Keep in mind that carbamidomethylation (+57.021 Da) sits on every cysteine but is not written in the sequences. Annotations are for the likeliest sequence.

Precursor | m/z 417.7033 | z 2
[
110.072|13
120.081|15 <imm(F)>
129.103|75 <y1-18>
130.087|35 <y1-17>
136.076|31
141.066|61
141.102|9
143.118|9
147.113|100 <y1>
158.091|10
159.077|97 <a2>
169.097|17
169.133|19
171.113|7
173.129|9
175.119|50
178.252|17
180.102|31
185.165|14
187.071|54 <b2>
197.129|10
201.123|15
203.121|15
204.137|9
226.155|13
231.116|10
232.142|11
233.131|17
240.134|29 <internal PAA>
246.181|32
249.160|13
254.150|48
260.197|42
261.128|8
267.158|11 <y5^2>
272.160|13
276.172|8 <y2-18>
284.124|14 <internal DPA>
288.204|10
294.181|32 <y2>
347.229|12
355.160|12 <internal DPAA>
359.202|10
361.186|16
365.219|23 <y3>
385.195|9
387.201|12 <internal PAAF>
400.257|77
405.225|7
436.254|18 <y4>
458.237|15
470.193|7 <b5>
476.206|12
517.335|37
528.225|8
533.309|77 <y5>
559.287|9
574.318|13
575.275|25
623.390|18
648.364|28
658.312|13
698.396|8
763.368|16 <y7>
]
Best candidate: ADDPAAFK
Confidence: 0.99
Modifications: none | Theoretical neutral mass: 833.3919 Da | Matched intensity: 42% | Bond coverage: 7 of 7 | Neutral mass: 833.392 Da | Specificity: one end was not made by the enzyme

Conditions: The origin of the sample is Moorella thermoacetica ATCC 39073. Sample details: strain: ATCC 39073. Enzymatic digestion was performed using trypsin. Recorded with HCD fragmentation (instrument: Orbitrap Fusion Lumos).